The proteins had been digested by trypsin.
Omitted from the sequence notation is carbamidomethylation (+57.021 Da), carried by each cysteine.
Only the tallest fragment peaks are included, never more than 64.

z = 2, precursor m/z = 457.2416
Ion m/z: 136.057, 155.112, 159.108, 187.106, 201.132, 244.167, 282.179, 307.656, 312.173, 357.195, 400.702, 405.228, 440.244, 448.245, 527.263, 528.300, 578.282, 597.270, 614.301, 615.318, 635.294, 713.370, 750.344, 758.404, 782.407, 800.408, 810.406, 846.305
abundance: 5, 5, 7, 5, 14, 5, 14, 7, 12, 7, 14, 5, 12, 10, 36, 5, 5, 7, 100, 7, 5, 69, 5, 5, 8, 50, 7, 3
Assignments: 312.17 y2, 440.24 y3, 527.26 y4, 614.30 y5, 307.66 y5++, 713.37 y6, 357.20 y6++, 800.41 y7, 400.70 y7++, 597.27 y5-NH3, 782.41 y7-H2O, 282.18 b3-H2O, 448.25 prec-H2O++, 187.11 internal SV
Best hit: LSVSSQHR [very high]
Modified residues: none
Chemical formula: C37H64N14O13
Matched intensity: 81%
Bonds covered: 6 of 7
Order taken from the database: H7-R8